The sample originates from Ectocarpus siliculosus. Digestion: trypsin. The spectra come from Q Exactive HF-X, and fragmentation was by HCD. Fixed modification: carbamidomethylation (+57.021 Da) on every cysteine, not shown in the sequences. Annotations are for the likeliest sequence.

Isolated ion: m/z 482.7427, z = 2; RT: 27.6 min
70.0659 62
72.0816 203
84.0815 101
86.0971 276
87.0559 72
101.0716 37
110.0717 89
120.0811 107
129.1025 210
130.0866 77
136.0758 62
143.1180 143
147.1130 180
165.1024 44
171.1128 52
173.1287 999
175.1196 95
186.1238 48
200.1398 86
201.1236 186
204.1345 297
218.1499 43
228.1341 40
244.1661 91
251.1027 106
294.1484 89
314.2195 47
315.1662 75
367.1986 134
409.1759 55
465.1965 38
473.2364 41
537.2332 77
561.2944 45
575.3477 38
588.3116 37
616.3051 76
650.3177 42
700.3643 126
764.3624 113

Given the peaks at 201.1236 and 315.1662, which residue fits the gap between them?
The gap is 114.0426, which matches asparagine (N), residue mass 114.0429.

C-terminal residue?
K, that is, lysine.

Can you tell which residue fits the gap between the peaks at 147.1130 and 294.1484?
The peaks are 147.0354 apart, matching methionine (M) with oxidation with residue mass 147.0354.

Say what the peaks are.
y1: 147.11
y2: 294.15
y3: 409.18
y4: 537.23
y5: 650.32
y6: 764.36
b2: 201.12
b3: 315.17
y1-H2O: 129.10
y1-NH3: 130.09
y4-CH4SO: 473.24
y6-CH4SO: 700.36
a2: 173.13
internal IN-CO: 200.14
internal IN: 228.13
immonium K-NH3: 84.08
immonium L/I: 86.10
immonium N: 87.06
immonium Q: 101.07

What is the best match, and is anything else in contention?
1. SINIQDM(+15.99)K	0.99

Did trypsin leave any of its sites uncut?
No missed sites.

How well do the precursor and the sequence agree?
Expected m/z 482.7420; deviation +1.4 ppm.